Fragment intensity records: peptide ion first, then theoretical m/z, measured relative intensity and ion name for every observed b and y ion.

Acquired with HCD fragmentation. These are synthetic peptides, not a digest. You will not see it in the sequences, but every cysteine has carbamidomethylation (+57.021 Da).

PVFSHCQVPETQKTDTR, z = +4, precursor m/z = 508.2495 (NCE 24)
197.13 18 b2
276.17 55 y2
428.69 18 b7++
478.23 18 b8++
488.24 18 y12+++
492.24 9 y4
538.27 36 y9++
585.61 55 b15+++
611.96 100 y15+++
644.98 36 y16+++
800.38 9 y13++

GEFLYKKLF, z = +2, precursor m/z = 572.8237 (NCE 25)
166.09 25 y1
187.07 24 b2
279.17 18 y2
334.14 45 b3
406.26 10 y6++
407.27 14 y3
433.74 1 b7++
447.22 14 b4
479.79 100 y7++
490.28 53 b8++
535.36 18 y4
544.31 7 y8++
610.29 9 b5
698.42 54 y5
738.38 3 b6
811.51 29 y6
866.48 25 b7
958.58 20 y7
979.56 16 b8

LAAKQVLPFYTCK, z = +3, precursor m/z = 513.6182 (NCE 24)
185.13 5 b2
306.20 7 b6++
307.14 3 y2
362.74 7 b7++
384.26 1 b4
408.19 73 y3
411.27 4 b8++
464.73 3 y7++
512.32 4 b5
571.25 16 y4
611.39 65 b6
677.86 5 y11++
713.38 4 y12++
718.32 13 y5
724.47 27 b7
815.38 100 y6
928.46 1 y7

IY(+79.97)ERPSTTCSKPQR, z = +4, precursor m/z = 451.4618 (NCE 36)
175.12 21 y1
200.62 9 y3++
264.67 1 y4++
303.18 6 y2
357.12 6 b2
388.20 6 y6++
400.23 100 y3
413.68 1 b6++
438.72 2 y7++
464.20 2 b7++
482.91 9 y12+++
528.33 11 y4
563.92 16 y13+++
581.29 2 y10++
615.36 27 y5
642.26 5 b4
775.39 17 y6
876.44 5 y7

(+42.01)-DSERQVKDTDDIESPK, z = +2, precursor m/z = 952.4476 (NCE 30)
147.11 10 y1
244.17 79 y2
331.20 58 y3
460.24 18 y4
500.74 1 b8++
530.22 9 b4
573.32 31 y5
608.78 5 b10++
658.28 5 b5
666.29 14 b11++
688.35 21 y6
722.83 3 b12++
757.35 22 b6
765.89 12 y13++
787.35 4 b13++
803.38 3 y7
830.41 1 y14++
830.87 17 b14++
873.93 100 y15++
879.39 4 b15++
885.44 13 b7
904.43 31 y8
1000.47 34 b8
1019.45 10 y9
1101.52 3 b9
1147.55 4 y10
1216.54 18 b10
1246.62 2 y11
1331.57 25 b11
1374.67 2 y12
1444.66 7 b12
1573.70 17 b13
1660.73 10 b14

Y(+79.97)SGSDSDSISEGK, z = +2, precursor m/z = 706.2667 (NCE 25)
147.11 2 y1
204.13 33 y2
331.07 35 b2
333.18 13 y3
388.09 5 b3
420.21 77 y4
475.12 12 b4
533.29 10 y5
541.24 5 y11++
584.75 20 y12++
590.15 11 b5
620.33 22 y6
677.18 2 b6
735.35 20 y7
792.21 8 b7
822.38 39 y8
879.24 2 b8
937.41 47 y9
992.32 12 b9
1024.44 32 y10
1079.36 2 b10
1081.46 100 y11
1168.50 10 y12
1208.40 2 b11

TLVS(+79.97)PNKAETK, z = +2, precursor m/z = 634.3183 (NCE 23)
147.11 23 y1
215.14 39 b2
248.16 100 y2
314.21 8 b3
377.20 9 y3
448.24 19 y4
477.72 22 y8++
481.21 11 b4
527.25 61 y9++
576.34 19 y5
583.79 11 y10++
787.43 34 y7
820.40 17 b7
954.43 32 y8
1020.48 94 b9
1053.50 33 y9
1121.52 15 b10

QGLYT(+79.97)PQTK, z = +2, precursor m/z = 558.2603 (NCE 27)
147.11 22 y1
186.09 12 b2
248.16 23 y2
299.17 19 b3
409.18 22 y6++
465.72 9 y7++
473.27 100 y4
654.29 35 y5
817.35 41 y6
930.43 14 y7
969.41 6 b8
987.45 14 y8

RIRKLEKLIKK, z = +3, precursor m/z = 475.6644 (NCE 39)
147.11 69 y1
275.21 25 y2
388.29 7 y3
398.76 26 b6++
462.81 80 b7++
519.35 100 b8++
575.89 71 b9++
639.94 49 b10++
796.52 8 b6